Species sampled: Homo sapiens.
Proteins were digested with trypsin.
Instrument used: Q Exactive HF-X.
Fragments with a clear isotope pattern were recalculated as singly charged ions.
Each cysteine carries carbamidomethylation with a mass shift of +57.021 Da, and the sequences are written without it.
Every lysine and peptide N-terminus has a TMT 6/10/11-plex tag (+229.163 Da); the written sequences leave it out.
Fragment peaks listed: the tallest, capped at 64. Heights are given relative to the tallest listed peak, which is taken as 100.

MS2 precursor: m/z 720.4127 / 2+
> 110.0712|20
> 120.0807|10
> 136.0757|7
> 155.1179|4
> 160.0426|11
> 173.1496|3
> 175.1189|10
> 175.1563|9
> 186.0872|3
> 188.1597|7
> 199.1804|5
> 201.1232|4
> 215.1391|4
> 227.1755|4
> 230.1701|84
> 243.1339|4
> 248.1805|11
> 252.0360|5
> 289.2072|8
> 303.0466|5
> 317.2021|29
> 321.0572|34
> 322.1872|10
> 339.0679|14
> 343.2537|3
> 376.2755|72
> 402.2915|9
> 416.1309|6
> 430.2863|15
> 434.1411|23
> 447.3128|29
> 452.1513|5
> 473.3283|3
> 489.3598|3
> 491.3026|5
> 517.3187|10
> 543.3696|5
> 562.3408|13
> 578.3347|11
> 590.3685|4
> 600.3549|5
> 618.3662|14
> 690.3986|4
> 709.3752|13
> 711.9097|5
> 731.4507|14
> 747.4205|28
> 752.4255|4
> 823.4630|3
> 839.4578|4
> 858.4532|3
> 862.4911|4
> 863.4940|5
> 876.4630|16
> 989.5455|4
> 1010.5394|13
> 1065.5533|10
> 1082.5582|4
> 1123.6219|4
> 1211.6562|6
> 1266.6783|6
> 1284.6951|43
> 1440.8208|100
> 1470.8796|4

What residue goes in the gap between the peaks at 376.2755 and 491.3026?
The difference is 115.0271, which corresponds to aspartate (D), residue mass 115.0269.

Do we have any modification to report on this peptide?
None.

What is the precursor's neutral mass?
The expression (m/z − 1.00728) × 2 evaluates to 1438.811 Da.

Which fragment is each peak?
230.1701 intact tag, 289.2072 a1, 317.2021 b1, 376.2755 y1, 402.2915 a2, 430.2863 b2, 491.3026 y2, 517.3187 b3, 578.3347 y3, 590.3685 a4, 600.3549 b4-H2O, 618.3662 b4, 709.3752 y4, 731.4507 b5, 862.4911 b6, 1010.5394 y7, 1123.6219 y8

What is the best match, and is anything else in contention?
SISTLMSDK - very high, 99%